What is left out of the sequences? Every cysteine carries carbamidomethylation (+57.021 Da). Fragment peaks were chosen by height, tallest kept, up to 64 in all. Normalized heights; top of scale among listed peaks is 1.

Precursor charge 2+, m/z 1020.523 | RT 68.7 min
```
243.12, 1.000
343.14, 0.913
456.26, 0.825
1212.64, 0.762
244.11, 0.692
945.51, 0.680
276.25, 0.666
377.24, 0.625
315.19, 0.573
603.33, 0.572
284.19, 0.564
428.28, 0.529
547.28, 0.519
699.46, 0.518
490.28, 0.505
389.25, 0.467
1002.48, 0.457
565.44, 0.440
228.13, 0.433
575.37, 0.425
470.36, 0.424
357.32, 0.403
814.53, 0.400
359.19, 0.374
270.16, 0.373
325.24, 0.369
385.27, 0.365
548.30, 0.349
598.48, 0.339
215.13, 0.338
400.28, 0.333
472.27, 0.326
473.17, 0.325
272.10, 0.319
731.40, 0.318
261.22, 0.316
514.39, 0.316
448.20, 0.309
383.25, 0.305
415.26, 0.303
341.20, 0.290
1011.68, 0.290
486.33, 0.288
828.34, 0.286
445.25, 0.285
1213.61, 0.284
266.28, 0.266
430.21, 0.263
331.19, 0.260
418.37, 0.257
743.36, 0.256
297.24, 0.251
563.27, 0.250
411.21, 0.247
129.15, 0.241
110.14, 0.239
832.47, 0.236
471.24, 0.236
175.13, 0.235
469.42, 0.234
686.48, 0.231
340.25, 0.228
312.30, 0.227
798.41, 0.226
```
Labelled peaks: H immonium = 110.14; y(1)-H2O = 129.15; a(2) = 215.13; b(2) = 243.12; y(2)-H2O = 266.28; y(2) = 284.19; y(3) = 383.25; y(4) or b(4) = 470.36; y(5) = 598.48; y(6) = 699.46; y(7) = 798.41; b(7) = 828.34; y(8) = 945.51; precursor-H2O²⁺ = 1011.68; y(11) = 1212.64; y(11) 13C = 1213.61
Likeliest peptide: LELNENDPGIFVTQSVHK
Probability: 0.99
Theoretical neutral mass: 2039.0324 Da; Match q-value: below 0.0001; Neutral mass: 2039.031 Da; Residues the ladder does not order: L1-E2, L3-D7, P8-I10, Q14-S15, H17-K18

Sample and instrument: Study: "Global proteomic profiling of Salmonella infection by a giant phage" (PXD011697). This one is from Salmonella phage SPN3US. Experimental condition: material: cells; medium: M9CA medium with glucose. Protease: trypsin. Acquisition was done on Orbitrap Fusion Lumos. Fragment m/z values are accurate only to about 0.5.